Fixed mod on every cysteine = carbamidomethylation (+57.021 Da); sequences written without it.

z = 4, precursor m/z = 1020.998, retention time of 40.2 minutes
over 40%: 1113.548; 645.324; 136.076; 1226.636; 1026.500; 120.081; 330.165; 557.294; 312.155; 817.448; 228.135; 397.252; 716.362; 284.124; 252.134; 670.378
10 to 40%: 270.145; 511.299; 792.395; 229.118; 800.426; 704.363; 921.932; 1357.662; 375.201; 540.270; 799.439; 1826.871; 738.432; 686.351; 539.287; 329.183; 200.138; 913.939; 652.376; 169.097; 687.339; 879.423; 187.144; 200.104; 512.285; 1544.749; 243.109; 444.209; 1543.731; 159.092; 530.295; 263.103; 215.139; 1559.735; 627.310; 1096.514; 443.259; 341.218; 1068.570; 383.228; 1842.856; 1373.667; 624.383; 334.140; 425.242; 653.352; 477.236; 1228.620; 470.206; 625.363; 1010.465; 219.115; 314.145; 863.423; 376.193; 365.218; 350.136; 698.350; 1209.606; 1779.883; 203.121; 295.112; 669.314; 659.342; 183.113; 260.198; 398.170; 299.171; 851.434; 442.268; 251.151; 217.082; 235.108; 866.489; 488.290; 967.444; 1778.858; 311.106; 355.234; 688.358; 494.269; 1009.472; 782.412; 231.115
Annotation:
| m/z | ion |
|---|---|
| 1113.55 | y9 |
| 645.32 | internal PATLFD |
| 136.08 | imm. Y |
| 1226.64 | y10 |
| 1026.50 | y8 |
| 120.08 | imm. F |
| 330.17 | b3 |
| 557.29 | b5 |
| 312.16 | b3-H2O |
| 817.45 | b7 |
| 228.14 | internal IN |
| 397.25 | y3 |
| 284.12 | internal PGE |
| 252.13 | internal PAT-H2O |
| 670.38 | b6 |
| 270.15 | internal PAT |
| 511.30 | y4 |
| 229.12 | b2 |
| 800.43 | b7-NH3 |
| 921.93 | y15 2+ |
| 375.20 | internal NLF |
| 540.27 | b5-NH3 |
| 799.44 | b7-H2O |
| 1826.87 | b16 |
| 738.43 | y6 |
| 539.29 | b5-H2O |
| 329.18 | internal TIN |
| 200.14 | internal IN-CO |
| 652.38 | b6-H2O |
| 169.10 | internal PA |
| 687.34 | y11 2+ |
| 187.14 | internal TI-CO |
| 200.10 | internal AQ |
| 243.11 | internal QN |
| 444.21 | internal DTIN |
| 159.09 | imm. W |
| 530.30 | internal PATLF |
| 263.10 | internal FD |
| 215.14 | internal TI |
| 1559.74 | y12 |
| 1096.51 | y9-NH3 |
| 443.26 | b4 |
| 341.22 | internal INL |
| 1068.57 | b10-H2O |
| 383.23 | internal PATL |
| 1842.86 | y15 |
| 1373.67 | y11 |
| 624.38 | y5 |
| 334.14 | internal FDA |
| 425.24 | b4-H2O |
| 653.35 | b6-NH3 |
| 477.24 | internal TLFD |
| 470.21 | internal PGEW |
| 314.15 | internal AQN |
| 350.14 | internal DAY |
| 1209.61 | y10-NH3 |
| 203.12 | internal MV-CO |
| 295.11 | internal YM |
| 260.20 | y2 |
| 398.17 | internal NPGE |
| 299.17 | internal VAQ |
| 442.27 | internal TINL |
| 251.15 | internal HL |
| 217.08 | internal DT |
| 235.11 | internal AY |
| 866.49 | y7 |
| 488.29 | internal INLF |
| 1778.86 | y15-CH4SO |
| 494.27 | y4-NH3 |
| 1009.47 | y8-NH3 |
| 231.12 | internal MV |
Interpretation: IDTINLFPATLFDAYMVAQNPGEWM(ox)LSCQNLNHLK, 80%; IDTINLFPATLFDAYM(ox)VAQNPGEWMLSCQNLNHLK, 15%
These differ only in where the modification sits.
Precursor neutral mass: 4079.963 Da

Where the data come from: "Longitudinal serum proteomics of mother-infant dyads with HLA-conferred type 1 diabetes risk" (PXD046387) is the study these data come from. The sample was taken from Homo sapiens. Conditions of this sample: material: serum; clinical group: HLA-conferred type 1 diabetes risk; time: time of delivery. Cleaved with trypsin. Run on Q Exactive HF, fragmented with HCD.